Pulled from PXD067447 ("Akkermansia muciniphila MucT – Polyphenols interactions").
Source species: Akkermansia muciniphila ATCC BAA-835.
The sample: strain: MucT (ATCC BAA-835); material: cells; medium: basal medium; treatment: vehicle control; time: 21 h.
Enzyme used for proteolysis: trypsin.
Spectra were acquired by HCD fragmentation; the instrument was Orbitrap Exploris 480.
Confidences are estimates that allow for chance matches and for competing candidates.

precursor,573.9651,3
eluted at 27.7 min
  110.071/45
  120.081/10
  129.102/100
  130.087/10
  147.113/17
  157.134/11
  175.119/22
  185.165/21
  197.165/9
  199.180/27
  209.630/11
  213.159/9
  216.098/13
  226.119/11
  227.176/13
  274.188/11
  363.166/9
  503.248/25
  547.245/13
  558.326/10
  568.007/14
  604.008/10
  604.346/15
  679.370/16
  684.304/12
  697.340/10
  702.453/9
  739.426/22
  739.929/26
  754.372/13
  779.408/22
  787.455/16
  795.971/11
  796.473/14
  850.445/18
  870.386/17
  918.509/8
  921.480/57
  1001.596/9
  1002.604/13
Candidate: LVPQEALVWHDGAER
Match probability: 90%
Modified residues: none
Error: -0.3 ppm
Matched intensity: 24%
Cleavages seen: 5 of 14
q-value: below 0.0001
Protein match: Heavy metal translocating P-type ATPase (Amuc_0876, B2UQH4)
Residues: 231-245
Species: Akkermansia muciniphila
Order not shown by the fragments: L1-V2, P3-V8, D11-E14
Interpreted peaks:
y1	175.119
y5	547.245
y6	684.304
y7	870.386
y13^2	754.372
y13^3	503.248
b2	213.159
a2	185.165
imm H	110.071